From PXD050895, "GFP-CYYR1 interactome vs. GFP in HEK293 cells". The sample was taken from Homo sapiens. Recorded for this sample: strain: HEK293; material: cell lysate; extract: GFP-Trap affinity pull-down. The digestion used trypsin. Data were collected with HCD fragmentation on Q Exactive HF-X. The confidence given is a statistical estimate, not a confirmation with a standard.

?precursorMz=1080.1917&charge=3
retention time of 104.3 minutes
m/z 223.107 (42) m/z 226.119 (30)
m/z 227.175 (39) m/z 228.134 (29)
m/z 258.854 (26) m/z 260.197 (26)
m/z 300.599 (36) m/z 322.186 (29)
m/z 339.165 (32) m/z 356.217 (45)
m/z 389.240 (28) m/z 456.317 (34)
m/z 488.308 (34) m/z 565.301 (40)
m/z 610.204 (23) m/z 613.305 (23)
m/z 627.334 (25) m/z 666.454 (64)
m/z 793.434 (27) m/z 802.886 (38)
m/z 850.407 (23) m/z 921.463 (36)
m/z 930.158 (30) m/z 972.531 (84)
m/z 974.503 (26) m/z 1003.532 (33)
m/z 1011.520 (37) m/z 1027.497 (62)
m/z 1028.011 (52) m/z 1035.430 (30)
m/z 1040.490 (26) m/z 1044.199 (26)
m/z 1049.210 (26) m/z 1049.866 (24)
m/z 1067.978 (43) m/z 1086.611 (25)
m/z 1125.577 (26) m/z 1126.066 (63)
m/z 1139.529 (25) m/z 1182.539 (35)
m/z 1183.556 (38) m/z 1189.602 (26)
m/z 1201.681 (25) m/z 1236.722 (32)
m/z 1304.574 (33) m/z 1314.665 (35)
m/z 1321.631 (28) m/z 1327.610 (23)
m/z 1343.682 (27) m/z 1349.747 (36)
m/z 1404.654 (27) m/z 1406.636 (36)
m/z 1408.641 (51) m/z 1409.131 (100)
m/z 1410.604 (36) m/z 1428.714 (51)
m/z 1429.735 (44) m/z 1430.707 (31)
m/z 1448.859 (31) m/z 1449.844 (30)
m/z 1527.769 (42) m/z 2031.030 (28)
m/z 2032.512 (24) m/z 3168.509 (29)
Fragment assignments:
260.197: y2
389.240: y3
488.308: y4
972.531: y9
1314.665: y12
1428.714: y13
610.204: b5
223.107: a2
Possible identities:
1. SYEDDVEELGLNFTVVNNDLGEAQVVELK (prob. 90%)
Mods: none; Monoisotopic mass: 3237.5565 Da; Matched intensity: 14%; Backbone bonds with an ion: 7 of 28; From protein: Ubiquitin-protein ligase E3C (UBE3C, Q15386); Protein's organism: Homo sapiens; Measured neutral mass: 3237.553 Da; Order not shown by the fragments: S1-D5, V6-V16, N18-L20, G21-V25, L28-K29